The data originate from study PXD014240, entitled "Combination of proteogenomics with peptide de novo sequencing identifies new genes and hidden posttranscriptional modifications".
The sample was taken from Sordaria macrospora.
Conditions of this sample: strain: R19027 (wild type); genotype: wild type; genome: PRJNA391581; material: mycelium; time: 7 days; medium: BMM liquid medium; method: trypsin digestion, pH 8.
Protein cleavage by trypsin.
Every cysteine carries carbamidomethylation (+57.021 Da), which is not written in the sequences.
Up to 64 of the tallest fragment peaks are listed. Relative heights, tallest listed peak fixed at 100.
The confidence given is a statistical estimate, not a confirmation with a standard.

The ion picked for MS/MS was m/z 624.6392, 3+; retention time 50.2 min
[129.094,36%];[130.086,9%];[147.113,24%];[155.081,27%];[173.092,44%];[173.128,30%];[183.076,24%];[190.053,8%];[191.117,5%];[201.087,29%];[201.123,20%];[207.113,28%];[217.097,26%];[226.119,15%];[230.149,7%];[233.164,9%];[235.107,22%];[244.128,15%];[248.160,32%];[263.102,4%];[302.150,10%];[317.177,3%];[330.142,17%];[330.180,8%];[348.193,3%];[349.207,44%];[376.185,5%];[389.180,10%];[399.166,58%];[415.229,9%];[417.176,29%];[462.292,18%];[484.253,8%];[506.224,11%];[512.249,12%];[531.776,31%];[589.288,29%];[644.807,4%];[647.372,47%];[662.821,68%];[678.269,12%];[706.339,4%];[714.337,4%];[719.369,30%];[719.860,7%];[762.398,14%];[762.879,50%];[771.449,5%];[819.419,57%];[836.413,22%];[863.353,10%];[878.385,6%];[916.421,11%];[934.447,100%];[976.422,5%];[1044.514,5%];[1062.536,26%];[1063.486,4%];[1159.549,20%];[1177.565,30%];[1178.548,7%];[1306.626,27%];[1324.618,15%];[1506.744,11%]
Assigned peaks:
y1: 147.113
y2: 248.160
y3: 349.207
y4: 462.292
y6: 647.372
y7: 762.398
y8: 819.419
y9: 934.447
y10: 1062.536
y10^2+: 531.776
y11: 1177.565
y11^2+: 589.288
y12^2+: 662.821
y13^2+: 719.369
y14^2+: 762.879
y15^2+: 836.413
b2: 201.087
y1-17: 130.086
y2-18: 230.149
y11-18: 1159.549
y12-18: 1306.626
y14-18: 1506.744
b2-18: 183.076
b3-18: 330.142
b4-18: 417.176
a2: 173.092
int. SL-28: 173.128
int. SL: 201.123
int. FS-28: 207.113
int. FS-18: 217.097
int. FS: 235.107
int. DK: 244.128
int. FD: 263.102
int. FSL-18: 330.180
int. FSL: 348.193
int. LFD: 376.185
int. FDKD: 506.224
Top candidate: EAFSLFDKDGDGQITTK
Posterior probability: 0.99
Modifications: none | Theoretical neutral mass: 1870.8949 Da | Error: +0.5 ppm | Matched intensity: 77% | Bond coverage: 14 of 16 | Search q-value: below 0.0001 | Neutral mass: 1870.896 Da | Order not shown by the fragments: E1-A2, G12-Q13